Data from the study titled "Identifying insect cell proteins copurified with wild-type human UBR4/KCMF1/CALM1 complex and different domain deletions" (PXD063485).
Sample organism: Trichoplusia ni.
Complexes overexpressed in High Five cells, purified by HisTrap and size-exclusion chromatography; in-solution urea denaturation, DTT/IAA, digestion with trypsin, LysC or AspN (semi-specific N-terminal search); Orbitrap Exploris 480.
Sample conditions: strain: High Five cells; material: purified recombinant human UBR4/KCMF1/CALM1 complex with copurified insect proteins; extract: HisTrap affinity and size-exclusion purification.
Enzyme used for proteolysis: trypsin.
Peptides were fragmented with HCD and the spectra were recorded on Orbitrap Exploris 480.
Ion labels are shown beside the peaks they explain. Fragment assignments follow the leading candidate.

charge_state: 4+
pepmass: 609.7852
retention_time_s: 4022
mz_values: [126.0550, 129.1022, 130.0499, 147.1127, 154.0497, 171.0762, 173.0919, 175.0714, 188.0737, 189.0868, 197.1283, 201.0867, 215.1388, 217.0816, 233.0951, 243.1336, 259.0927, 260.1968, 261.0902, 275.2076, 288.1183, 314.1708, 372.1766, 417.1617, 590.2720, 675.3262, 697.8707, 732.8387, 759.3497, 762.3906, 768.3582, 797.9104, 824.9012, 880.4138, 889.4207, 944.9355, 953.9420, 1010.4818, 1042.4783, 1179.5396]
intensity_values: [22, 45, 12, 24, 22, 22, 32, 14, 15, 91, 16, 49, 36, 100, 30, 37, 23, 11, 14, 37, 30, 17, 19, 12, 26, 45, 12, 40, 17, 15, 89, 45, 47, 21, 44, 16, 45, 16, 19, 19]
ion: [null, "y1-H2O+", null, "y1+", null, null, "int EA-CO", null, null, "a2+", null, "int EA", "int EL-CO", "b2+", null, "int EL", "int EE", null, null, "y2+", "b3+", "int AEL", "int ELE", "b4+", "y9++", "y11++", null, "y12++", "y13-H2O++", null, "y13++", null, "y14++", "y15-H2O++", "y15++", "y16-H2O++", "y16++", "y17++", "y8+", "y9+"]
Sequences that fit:
  SEAELEEIADGLHEQEHEDKK | confident, 99%
Mods: none | Molecular formula: C101H158N28O42 | Calculated monoisotopic mass: 2435.1088 Da | Matched intensity: 80% | Source protein: Uncharacterized protein LOC113495989 isoform X1 (LOC113495989, A0A7E5VRB3) | Protein positions: 404-424 | Observed mass: 2435.112 Da | Stretches of unproven order: S1-E2, G11-L12, E14-D19